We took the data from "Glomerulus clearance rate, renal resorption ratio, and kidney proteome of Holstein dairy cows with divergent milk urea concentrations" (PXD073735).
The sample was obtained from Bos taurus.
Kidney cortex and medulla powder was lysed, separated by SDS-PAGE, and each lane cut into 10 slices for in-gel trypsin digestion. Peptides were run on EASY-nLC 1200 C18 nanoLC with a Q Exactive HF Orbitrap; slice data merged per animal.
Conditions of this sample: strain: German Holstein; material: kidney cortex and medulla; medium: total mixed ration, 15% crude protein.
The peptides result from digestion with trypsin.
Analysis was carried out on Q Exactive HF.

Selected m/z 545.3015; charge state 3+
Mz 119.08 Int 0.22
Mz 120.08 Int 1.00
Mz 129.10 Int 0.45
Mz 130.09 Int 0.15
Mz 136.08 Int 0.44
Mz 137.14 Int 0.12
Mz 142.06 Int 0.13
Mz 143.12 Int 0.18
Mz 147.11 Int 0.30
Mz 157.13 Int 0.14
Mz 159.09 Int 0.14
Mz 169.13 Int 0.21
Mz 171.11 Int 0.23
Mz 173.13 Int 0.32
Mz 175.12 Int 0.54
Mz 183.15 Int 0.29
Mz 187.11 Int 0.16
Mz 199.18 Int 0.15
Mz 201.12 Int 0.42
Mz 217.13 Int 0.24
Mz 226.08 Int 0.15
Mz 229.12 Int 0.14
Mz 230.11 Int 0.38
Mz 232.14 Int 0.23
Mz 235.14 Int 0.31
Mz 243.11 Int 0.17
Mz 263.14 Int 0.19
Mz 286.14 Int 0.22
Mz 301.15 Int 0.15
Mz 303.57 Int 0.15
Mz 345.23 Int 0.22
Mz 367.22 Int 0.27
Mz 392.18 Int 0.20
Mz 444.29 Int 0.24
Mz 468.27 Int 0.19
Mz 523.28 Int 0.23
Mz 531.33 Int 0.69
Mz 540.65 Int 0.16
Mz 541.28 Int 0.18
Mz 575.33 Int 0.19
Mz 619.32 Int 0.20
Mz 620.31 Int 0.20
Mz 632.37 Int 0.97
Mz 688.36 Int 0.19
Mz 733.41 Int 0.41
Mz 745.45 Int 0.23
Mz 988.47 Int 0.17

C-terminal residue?
Arginine, written R.

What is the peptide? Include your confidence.
TQASLSGPFLTSVLGR 0.99

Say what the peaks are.
- y1, 175.12
- y2, 232.14
- y3, 345.23
- y4, 444.29
- y5, 531.33
- y6, 632.37
- y7, 745.45
- b2, 230.11
- b3, 301.15
- imm. F, 120.08

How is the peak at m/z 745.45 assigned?
m/z 745.45 = y7; the last 7 residues (LTSVLGR), charge 1+.

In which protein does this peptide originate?
Transcobalamin-2 (TCN2, Q9XSC9), residues 377 to 392.